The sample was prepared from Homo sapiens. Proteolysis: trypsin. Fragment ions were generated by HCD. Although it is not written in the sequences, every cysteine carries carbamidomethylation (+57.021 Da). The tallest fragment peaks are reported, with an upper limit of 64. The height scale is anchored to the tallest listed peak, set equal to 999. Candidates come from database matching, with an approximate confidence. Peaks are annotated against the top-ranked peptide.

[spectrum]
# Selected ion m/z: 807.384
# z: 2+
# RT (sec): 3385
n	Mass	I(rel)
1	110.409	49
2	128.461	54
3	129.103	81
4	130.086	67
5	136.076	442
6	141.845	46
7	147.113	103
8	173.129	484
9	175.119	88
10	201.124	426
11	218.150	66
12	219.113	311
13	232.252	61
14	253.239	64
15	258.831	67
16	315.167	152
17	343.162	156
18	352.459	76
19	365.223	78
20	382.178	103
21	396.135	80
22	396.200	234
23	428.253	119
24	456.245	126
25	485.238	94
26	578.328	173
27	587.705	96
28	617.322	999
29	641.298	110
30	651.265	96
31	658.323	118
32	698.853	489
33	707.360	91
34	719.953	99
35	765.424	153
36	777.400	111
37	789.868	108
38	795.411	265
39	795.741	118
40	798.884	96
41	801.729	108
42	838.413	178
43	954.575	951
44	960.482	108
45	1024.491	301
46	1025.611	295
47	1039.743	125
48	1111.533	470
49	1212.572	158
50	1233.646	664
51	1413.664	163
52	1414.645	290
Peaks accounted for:
- y1-H2O, 129.103
- y1-NH3, 130.086
- y1, 147.113
- a2, 173.129
- b2, 201.124
- y2, 218.150
- b3, 315.167
- int(EVN), 343.162
- y3, 365.223
- b5-H2O, 485.238
- y5, 578.328
- y11-H2O^2+, 641.298
- prec-NH3^2+, 798.884
- y7, 838.413
- y8, 1024.491
- y9, 1111.533
- y10, 1212.572
- y12, 1413.664
Best match: TVNSTSWMEVNFAK (high)
PTMs: none
Chemical formula: C71H108N18O23S
Taxon: Homo sapiens